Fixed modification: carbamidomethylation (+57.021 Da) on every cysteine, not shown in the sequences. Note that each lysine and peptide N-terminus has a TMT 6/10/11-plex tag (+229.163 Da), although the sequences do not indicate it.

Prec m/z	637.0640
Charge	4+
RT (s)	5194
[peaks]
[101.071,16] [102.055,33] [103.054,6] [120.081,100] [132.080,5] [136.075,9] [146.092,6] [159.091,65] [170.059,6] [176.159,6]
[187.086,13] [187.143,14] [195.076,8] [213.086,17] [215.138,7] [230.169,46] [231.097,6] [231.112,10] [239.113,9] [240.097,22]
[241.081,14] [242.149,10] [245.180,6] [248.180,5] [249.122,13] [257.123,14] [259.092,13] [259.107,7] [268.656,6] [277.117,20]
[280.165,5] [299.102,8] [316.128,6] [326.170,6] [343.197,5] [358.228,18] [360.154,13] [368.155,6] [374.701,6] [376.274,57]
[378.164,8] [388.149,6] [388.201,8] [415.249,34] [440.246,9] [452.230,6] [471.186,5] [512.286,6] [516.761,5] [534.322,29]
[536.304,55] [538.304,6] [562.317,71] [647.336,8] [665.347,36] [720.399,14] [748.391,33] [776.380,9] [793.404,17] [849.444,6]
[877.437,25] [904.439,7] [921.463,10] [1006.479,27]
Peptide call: QGFWEEFETLQQQECK
Probability: 0.99
Lower-ranked matches: none
Molecular formula: C108[13C]8H171N25[15N]2O35S | Calculated mass: 2544.2361 Da | Mass error: -3.6 ppm | Backbone bonds with an ion: 11 of 15 | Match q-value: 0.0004 | Protein's organism: Mus musculus
Interpreted peaks: 376.274 y1 | 536.304 y2 | 268.656 y2^2+ | 665.347 y3 | 793.404 y4 | 921.463 y5 | 358.228 b1 | 415.249 b2 | 562.317 b3 | 748.391 b4 | 877.437 b5 | 1006.479 b6 | 647.336 y3-18 | 776.380 y4-17 | 388.201 y4-18^2+ | 904.439 y5-17 | 452.230 y5-18^2+ | 534.322 a3 | 720.399 a4 | 849.444 a5 | 187.143 internal-TL-28 | 213.086 internal-ET-18 | 215.138 internal-TL | 231.097 internal-ET | 241.081 internal-EE-18 | 242.149 internal-LQ | 249.122 internal-EF-28 | 257.123 internal-QQ | 259.092 internal-EE | 259.107 internal-EF-18 | 277.117 internal-EF | 316.128 internal-WE | 343.197 internal-TLQ | 360.154 internal-FET-18 | 378.164 internal-FET | 101.071 immonium Q | 102.055 immonium E | 120.081 immonium F | 159.091 immonium W | 230.169 tag ion

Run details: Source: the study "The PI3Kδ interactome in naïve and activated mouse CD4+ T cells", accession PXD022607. Sample: Mus musculus. Experimental condition: material: CD4+ T cell blasts; extract: streptavidin affinity purification; mixed: p110δ-AviTag vs control pull-down, unstimulated vs TCR-stimulated. Proteins were proteolysed with trypsin. The instrument was Q Exactive Plus, and the fragmentation method was HCD.